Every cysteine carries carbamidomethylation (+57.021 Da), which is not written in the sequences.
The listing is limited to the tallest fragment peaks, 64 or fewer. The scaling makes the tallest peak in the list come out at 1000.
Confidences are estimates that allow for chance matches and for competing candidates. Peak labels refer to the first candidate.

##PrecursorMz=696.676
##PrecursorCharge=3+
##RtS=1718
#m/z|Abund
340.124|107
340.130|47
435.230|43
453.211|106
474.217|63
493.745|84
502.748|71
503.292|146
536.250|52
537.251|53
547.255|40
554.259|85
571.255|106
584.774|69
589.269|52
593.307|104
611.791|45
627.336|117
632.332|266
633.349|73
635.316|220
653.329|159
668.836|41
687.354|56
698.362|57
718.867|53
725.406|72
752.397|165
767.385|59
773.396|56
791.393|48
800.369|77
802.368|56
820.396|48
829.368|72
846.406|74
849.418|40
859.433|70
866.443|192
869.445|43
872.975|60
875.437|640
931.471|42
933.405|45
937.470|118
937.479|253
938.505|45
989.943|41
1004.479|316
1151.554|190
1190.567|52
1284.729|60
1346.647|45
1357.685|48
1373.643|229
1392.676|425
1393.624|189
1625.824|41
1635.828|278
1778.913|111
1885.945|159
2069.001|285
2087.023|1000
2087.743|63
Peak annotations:
503.292 → y4
632.332 → y5 +E
875.437 → y7 +GW
1004.479 → y8 +E
502.748 → y8++
1151.554 → y9 +F
611.791 → y10++ +A
1635.828 → y14
1885.945 → y16 +HL
340.124 → b3 +SDH
453.211 → b4 +L
554.259 → b5 +T
653.329 → b6 +V
752.397 → b7 +V
866.443 → b8 +N
937.470 → b9 +A
493.745 → y8-H2O++
536.250 → b5-H2O
635.316 → b6-H2O
849.418 → b8-NH3
Ranking: {"SDHLTVVNAFEGWEEAKR": "99%"}
PTMs: none
Molecular formula: C92H138N26O30
Calculated mass: 2087.0072 Da
Protein match: ATP-dependent DNA/RNA helicase DHX36 (Dhx36, Q8VHK9)
Protein positions: 747-764
Taxon: Mus musculus
Neutral mass: 2087.006 Da

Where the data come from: Species sampled: Mus musculus. Experimental condition: material: bone marrow myeloma cells; treatment: immunoprecipitation with anti-YBX1 antibody; extract: YBX1 immunoprecipitate, in-gel trypsin digest. Digestion protease: trypsin. Mass spectrometer: Q Exactive HF. Fragmentation method: CID.